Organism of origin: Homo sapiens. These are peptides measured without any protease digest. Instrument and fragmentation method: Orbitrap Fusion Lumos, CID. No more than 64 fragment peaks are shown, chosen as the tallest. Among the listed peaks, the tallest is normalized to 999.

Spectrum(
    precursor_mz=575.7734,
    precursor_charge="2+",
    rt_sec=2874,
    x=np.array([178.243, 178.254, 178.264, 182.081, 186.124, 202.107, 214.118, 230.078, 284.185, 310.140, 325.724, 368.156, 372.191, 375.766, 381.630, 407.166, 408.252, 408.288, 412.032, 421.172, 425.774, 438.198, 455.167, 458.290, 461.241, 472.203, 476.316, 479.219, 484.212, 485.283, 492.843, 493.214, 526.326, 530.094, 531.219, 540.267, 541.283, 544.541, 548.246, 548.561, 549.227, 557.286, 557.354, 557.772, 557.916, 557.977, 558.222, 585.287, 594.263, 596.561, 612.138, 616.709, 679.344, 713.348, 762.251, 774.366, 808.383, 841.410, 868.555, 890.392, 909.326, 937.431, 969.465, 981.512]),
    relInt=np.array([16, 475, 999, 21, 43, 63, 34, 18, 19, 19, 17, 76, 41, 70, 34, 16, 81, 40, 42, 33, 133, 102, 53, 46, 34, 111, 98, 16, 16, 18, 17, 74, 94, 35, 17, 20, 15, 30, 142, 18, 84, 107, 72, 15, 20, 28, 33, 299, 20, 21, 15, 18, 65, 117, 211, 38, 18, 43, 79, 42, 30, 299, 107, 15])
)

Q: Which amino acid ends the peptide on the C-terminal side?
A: Y, tyrosine.

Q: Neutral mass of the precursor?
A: 1149.532 Da, found by subtracting 1.00728 from the m/z and multiplying the difference by 2.

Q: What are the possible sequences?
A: DNIEIQQQY
Confidence: confident

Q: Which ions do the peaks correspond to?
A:
mz,ion
182.081,y1
230.078,b2
310.140,y2
421.172,y3-NH3
438.198,y3
472.203,b4
548.246,y4-H2O
549.227,y4-NH3
585.287,b5
679.344,y5
713.348,b6
808.383,y6
841.410,b7
969.465,b8

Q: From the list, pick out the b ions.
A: b2, b4, b5, b6, b7 and b8.